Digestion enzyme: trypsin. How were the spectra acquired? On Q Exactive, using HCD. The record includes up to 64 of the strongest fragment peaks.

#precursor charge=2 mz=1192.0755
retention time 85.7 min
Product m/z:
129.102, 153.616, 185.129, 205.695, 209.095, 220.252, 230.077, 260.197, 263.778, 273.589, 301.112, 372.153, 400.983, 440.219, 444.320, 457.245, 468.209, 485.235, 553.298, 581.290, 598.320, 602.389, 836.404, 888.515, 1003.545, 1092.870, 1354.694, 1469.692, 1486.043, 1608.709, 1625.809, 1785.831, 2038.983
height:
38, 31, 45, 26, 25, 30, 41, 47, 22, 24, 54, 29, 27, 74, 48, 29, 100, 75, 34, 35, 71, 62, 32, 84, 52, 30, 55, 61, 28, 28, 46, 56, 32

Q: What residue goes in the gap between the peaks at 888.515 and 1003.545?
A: Observed 115.030, residue mass 115.027, matched to aspartate (D).

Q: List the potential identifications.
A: IAADNIC[+57.0215]GVDSTYDGTQGTAIIK, 99%

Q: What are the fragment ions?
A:
129.10 y_1-H2O+
185.13 b_2+
230.08 internal DN
260.20 y_2+
372.15 internal AADN
444.32 y_4+
457.25 a_5+
468.21 b_5-NH3+
485.24 b_5+
581.29 b_6-NH3+
598.32 b_6+
602.39 y_6+
888.52 y_9+
1003.55 y_10+
1354.69 y_13+
1625.81 y_16+
1785.83 y_17+

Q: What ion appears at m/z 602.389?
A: m/z 602.389 is labelled y_6+, which refers to the last 6 residues (GTAIIK), charge 1+.

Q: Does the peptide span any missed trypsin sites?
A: None.

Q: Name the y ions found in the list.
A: y2, y4, y6, y9, y10, y13, y16 and y17.

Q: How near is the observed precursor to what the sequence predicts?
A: The computed m/z is 1192.0759; the error is therefore -0.4 ppm.